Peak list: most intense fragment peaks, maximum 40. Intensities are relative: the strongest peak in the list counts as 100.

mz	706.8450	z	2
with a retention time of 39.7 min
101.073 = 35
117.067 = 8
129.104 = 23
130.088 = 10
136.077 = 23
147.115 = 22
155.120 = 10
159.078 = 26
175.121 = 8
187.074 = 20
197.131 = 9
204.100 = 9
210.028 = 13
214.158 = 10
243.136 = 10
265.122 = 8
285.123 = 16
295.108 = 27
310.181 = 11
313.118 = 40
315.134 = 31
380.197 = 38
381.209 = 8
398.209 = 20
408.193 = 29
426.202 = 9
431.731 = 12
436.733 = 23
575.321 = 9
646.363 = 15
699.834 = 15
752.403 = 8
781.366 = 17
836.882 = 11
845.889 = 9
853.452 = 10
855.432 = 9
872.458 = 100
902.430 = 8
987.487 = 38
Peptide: [Gln->pyro-Glu]-QGGSIDPEANSNLK
Conf.: probable
Modified residues: cyclisation to pyroglutamate on the N-terminus; Calculated mass: 1411.6579 Da; Precursor error: +12.4 ppm; Intensity explained: 60%; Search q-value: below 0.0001; Measured neutral mass: 1411.675 Da
Matched peaks:
ion	m/z
Imm-Q	101.073
y1-H2O	129.104
y1-NH3	130.088
y1	147.115
a4	285.123
b4-H2O	295.108
b4	313.118
internal EAN	315.134
a5	398.209
b5-H2O	408.193
b5	426.202
y8++	436.733
y5	575.321
y6	646.363
y8-NH3	855.432
y8	872.458
y9	987.487

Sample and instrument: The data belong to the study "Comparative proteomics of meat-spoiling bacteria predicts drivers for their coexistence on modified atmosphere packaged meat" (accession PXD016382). Recorded for this sample: material: bacterial cells; medium: meat simulation medium; time: exponential growth phase. Cleaved with trypsin. MS/MS on Q Exactive HF-X, fragmentation by HCD.